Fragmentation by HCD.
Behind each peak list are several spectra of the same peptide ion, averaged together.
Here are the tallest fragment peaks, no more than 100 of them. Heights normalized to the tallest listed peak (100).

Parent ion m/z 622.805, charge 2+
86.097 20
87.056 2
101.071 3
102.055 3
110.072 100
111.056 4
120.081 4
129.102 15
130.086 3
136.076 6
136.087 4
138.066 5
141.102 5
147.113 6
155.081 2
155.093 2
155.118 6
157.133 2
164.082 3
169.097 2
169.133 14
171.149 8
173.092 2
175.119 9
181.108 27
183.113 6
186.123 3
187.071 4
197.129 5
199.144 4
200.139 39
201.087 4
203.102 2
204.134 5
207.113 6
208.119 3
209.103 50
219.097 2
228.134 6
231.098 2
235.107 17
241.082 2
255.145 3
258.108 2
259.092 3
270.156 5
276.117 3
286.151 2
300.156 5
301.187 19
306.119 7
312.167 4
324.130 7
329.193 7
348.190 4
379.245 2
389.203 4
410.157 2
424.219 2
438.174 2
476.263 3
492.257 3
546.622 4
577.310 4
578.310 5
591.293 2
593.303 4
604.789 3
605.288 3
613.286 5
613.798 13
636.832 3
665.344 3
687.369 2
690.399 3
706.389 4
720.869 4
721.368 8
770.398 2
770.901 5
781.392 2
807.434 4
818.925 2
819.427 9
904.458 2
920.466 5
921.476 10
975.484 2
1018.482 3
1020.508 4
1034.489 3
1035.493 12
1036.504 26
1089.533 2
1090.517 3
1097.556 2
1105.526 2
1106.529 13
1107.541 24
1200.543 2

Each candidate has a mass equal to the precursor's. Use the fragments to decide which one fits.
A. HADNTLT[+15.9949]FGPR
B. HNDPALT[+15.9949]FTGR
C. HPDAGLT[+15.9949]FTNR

The answer is A, HADNTLT[+15.9949]FGPR.

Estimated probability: 99%
Peak assignments:
175.119 → y1
329.193 → y3
476.263 → y4
593.303 → y5
706.389 → y6
807.434 → y7
921.476 → y8
1036.504 → y9
1107.541 → y10
209.103 → b2
324.130 → b3
438.174 → b4
255.145 → y2-NH3
312.167 → y3-NH3
904.458 → y8-NH3
1089.533 → y10-H2O
1090.517 → y10-NH3
306.119 → b3-H2O
181.108 → a2
613.798 → precursor-H2O^2
155.081 → GP internal
187.071 → AD internal
86.097 → immonium L/I
87.056 → immonium N
110.072 → immonium H
120.081 → immonium F